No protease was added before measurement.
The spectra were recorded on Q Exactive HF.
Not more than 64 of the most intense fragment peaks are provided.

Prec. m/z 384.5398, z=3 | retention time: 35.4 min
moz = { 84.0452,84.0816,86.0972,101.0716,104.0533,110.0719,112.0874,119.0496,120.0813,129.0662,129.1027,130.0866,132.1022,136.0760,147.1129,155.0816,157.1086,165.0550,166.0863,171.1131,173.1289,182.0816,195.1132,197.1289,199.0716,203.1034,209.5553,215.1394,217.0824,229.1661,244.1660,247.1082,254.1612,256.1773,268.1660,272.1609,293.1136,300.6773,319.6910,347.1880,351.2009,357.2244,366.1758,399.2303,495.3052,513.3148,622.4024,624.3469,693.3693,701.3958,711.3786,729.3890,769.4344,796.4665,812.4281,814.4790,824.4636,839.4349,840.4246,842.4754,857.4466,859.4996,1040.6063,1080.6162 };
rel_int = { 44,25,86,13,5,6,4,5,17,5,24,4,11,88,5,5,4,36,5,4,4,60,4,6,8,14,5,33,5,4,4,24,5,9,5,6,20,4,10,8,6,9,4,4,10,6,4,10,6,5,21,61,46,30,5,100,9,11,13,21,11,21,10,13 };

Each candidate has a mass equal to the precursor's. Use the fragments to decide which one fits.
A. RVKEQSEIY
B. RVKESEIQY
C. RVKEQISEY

The answer is B, RVKESEIQY. b and y ion matches: 4 for A, 6 for B and 3 for C.

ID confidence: 99%
Identified fragments: 182.08 y1 | 256.18 b2 | 513.31 b4 | 300.68 b5^2 | 729.39 b6 | 842.48 b7 | 293.11 y2-17 | 495.31 b4-18 | 711.38 b6-18 | 824.46 b7-18 | 701.40 a6 | 814.48 a7 | 84.05 imm E-18 | 84.08 imm K-17 | 86.10 imm L/I | 101.07 imm Q | 112.09 imm R-17 | 136.08 imm Y